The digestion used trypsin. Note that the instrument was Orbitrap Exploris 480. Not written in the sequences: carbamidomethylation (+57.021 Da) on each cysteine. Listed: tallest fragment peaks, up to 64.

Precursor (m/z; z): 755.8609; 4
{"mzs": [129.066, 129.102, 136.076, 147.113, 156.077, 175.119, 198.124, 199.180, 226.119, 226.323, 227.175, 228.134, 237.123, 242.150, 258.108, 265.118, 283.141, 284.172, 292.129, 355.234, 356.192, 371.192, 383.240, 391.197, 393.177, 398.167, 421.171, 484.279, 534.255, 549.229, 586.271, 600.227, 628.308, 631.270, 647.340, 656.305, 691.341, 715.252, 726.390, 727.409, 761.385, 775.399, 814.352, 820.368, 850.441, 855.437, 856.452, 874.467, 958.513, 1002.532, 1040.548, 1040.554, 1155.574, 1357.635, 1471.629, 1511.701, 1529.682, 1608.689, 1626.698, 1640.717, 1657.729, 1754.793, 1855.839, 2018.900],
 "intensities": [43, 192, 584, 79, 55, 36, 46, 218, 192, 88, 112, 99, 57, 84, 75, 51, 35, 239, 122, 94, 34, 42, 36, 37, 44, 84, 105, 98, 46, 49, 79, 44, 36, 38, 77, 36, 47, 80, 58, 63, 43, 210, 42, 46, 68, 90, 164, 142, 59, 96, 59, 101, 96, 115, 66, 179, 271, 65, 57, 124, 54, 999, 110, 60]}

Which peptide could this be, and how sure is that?
#1 ILQEYQVQYTPQGDSDDGKENQTVHK | very high

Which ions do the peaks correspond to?
129.102,y1-H2O
136.076,immonium Y
147.113,y1
198.124,int PQ-CO
199.180,a2
226.119,int PQ
227.175,b2
228.134,int QV
237.123,int YT-CO
242.150,int LQ
258.108,int QE
265.118,int YT
283.141,int PQG
284.172,y2
292.129,int YQ
355.234,b3
356.192,int QVQ
371.192,int LQE
383.240,y3
391.197,int YQV
393.177,int QYT
398.167,int PQGD
421.171,int QEY
484.279,b4
534.255,int LQEY
549.229,int QEYQ
600.227,int PQGDSD
647.340,b5
726.390,y6
775.399,b6
820.368,y15-H2O++
855.437,y7
856.452,b7-H2O
874.467,b7
1002.532,b8
1040.548,y9
1155.574,y10
1357.635,y12
1529.682,y14
1640.717,y15-NH3
1657.729,y15
1754.793,y16
1855.839,y17
2018.900,y18

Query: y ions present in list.
y1, y2, y3, y6, y7, y9, y10, y12, y14, y15, y16, y17 and y18.

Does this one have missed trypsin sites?
Yes: after K19 (1 in all).

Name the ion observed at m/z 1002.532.
m/z 1002.532 is due to b8, that is, the first 8 residues (ILQEYQVQ), charge 1+.